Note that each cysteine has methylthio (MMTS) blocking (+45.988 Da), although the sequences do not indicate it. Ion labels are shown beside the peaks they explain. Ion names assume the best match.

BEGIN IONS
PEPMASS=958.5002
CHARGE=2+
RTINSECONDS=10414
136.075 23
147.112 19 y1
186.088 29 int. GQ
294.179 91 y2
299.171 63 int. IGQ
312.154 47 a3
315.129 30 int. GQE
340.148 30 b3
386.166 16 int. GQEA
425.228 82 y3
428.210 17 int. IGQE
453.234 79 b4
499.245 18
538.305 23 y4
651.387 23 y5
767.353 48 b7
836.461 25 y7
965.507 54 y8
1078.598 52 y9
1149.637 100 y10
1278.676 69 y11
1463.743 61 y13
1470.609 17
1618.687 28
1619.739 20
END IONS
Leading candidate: [-17.0265]-QDIIGQEALENALLMFK (prob. 0.90)
Mods: cyclisation to pyroglutamate on the N-terminus
Calculated mass: 1914.9761 Da
Cleavages seen: 12 of 16
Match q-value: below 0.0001
Organism: Saccharomyces cerevisiae
Stretches of unproven order: Q1-I3, G5-Q6, N11-A12

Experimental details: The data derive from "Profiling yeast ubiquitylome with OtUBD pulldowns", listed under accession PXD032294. Sample: Saccharomyces cerevisiae. Recorded for this sample: material: whole cell lysate, affinity pulldown eluate; medium: YPD; time: mid-exponential phase. Proteolytic enzyme: trypsin. The instrument in this experiment was Q Exactive.